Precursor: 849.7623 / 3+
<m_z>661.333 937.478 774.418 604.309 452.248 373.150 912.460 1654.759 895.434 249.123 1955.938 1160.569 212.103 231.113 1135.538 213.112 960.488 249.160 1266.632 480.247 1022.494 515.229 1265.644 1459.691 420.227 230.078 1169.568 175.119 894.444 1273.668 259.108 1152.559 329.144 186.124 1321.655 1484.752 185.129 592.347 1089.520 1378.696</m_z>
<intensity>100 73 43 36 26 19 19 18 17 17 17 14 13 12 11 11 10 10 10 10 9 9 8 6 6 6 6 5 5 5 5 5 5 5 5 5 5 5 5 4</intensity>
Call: QTGPILGNMWAIDNVYIGPSC(+57.02)LK
P(correct): 0.90
PTMs: carbamidomethylation on C21; Error: -0.4 ppm; Matched intensity: 60%; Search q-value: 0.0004; Protein: Reelin (RELN, P78509); Species: Homo sapiens
Identified fragments: 420.227 [y3], 604.309 [y5], 661.333 [y6], 774.418 [y7], 937.478 [y8], 1378.696 [y12], 912.460 [b9], 1169.568 [b11], 212.103 [b2-H2O], 480.247 [b5-NH3], 592.347 [b6-H2O], 894.444 [b9-H2O], 895.434 [b9-NH3], 1152.559 [b11-NH3], 185.129 [AI internal], 230.078 [DN internal], 329.144 [DNV internal]

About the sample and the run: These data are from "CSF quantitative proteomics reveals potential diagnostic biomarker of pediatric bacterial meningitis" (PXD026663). The analysed material came from Homo sapiens. CSF 50 ul, RapigestSF denaturation, DTT reduction, IAM alkylation, overnight trypsin digestion, desalting; nanoLC (EASY-nLC 1000) Q Exactive Plus, 120 min gradient, DDA HCD. Conditions of this sample: material: cerebrospinal fluid. The proteins had been digested by trypsin. Charge deconvolution was applied to those fragments whose charge was readable.